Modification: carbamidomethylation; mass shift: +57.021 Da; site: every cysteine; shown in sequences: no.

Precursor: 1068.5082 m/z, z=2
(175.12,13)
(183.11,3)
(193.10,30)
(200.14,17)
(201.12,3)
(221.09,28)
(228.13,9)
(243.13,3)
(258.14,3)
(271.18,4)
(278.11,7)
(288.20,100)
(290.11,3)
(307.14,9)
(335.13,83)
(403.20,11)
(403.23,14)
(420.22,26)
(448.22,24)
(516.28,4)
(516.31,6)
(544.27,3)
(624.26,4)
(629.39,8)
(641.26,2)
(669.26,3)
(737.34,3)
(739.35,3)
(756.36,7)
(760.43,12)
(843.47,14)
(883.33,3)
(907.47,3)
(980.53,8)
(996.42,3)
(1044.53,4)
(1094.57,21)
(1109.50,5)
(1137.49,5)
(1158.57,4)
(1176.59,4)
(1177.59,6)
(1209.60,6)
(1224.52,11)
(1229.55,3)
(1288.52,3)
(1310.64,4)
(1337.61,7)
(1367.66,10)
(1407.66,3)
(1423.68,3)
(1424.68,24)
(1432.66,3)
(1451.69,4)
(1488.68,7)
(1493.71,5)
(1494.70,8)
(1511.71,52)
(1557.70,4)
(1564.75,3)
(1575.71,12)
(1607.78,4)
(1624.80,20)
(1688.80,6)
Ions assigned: 175.12: y1 +R | 288.20: y2 +L | 403.23: y3 +D | 516.31: y4 +I | 629.39: y5 +L | 760.43: y6 +M | 907.47: y7 +M(ox) | 1044.53: y8 +H | 1158.57: y9 +N | 1488.68: y13 | 1575.71: y14 +S | 1688.80: y15 +I | 221.09: b2 +GY | 335.13: b3 +N | 448.22: b4 +I | 1229.55: b12 | 271.18: y2-NH3 | 843.47: y7-CH4SO | 980.53: y8-CH4SO | 1094.57: y9-CH4SO | 1209.60: y10-CH4SO | 1310.64: y11-CH4SO | 1367.66: y12-CH4SO | 1424.68: y13-CH4SO | 1511.71: y14-CH4SO | 1557.70: y14-H2O | 1624.80: y15-CH4SO | 544.27: b5-NH3 | 193.10: a2 | 307.14: a3 | 420.22: a4 | 183.11: internal IS-H2O | 200.14: internal NI-CO | 201.12: internal IS | 228.13: internal NI | 258.14: internal ISG | 278.11: internal YN
Likeliest peptide: GYNIISGGTDNHM(ox)MLIDLR 95%
Modifications: oxidation on M13
Formula: C90H146N26O30S2
Error: -5.7 ppm
Bonds covered: 14 of 18
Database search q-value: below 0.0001
Source protein: Serine hydroxymethyltransferase (glyA, A5FEF4)
Residues: 312-330
Protein's organism: Flavobacterium johnsoniae
Observed mass: 2135.002 Da
Stretches of unproven order: G1-Y2, G7-D10

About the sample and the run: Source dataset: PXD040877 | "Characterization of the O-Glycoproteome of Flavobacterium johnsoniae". organism=Flavobacterium johnsoniae UW101. The digest was prepared with trypsin. Analysis was carried out on Orbitrap Fusion Lumos.